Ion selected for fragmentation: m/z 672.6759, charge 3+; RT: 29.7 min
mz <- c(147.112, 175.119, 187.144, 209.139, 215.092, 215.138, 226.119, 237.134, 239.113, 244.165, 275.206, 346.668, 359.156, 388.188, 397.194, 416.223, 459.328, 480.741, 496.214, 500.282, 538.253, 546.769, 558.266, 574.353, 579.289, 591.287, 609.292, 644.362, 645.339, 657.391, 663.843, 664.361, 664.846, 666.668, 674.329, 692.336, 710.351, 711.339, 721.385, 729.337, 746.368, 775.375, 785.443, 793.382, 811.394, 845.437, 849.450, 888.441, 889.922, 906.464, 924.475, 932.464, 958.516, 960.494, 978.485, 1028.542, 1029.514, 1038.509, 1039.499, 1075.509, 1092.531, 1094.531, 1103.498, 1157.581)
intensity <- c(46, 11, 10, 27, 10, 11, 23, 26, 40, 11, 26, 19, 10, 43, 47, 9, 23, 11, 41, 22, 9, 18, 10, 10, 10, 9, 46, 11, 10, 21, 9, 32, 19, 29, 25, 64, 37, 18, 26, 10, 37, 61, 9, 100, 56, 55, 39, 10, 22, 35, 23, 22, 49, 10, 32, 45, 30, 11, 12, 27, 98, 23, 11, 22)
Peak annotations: 147.112 (y1 +K) | 275.206 (y2 +K) | 459.328 (y4 +AL) | 574.353 (y5 +D) | 721.385 (y6 +M(ox)) | 849.450 (y7 +Q) | 978.485 (y8 +E) | 1092.531 (y9 +N) | 546.769 (y9²⁺) | 239.113 (b2 +HT) | 496.214 (b4 +QE) | 609.292 (b5 +L) | 710.351 (b6 +T) | 811.394 (b7 +T) | 924.475 (b8 +I) | 1038.509 (b9 +N) | 657.391 (y6-CH4SO) | 785.443 (y7-CH4SO) | 416.223 (y7-H2O²⁺) | 960.494 (y8-H2O) | 480.741 (y8-H2O²⁺) | 1075.509 (y9-NH3) | 538.253 (y9-NH3²⁺) | 591.287 (b5-H2O) | 692.336 (b6-H2O) | 346.668 (b6-H2O²⁺) | 793.382 (b7-H2O) | 397.194 (b7-H2O²⁺) | 906.464 (b8-H2O) | 666.668 (precursor-H2O³⁺) | 187.144 (internal-LT-CO) | 215.138 (internal-LT) | 359.156 (internal-TQE)
Assignment: HTQELTTINEQM(ox)DALKK
Match confidence: almost certain
Modified residues: oxidation on M12
Chemical formula: C84H142N24O31S
Calculated monoisotopic mass: 2014.9994 Da
Matched intensity: 58%
Backbone bonds with an ion: 13 of 16
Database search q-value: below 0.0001
Further peaks fit a co-eluting peptide: GSNKLVLEEAER [z=2] - 175.119 (y1) | 500.282 (b5) | 746.368 (y6) | 845.437 (y7) | 958.516 (y8)

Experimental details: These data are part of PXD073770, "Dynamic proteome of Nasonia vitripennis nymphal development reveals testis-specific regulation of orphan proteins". Sample: Nasonia vitripennis. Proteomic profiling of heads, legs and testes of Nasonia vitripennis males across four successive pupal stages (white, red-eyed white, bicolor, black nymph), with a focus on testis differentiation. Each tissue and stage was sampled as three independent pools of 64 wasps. Protease for the digest: trypsin. Spectrometer: Q Exactive HF.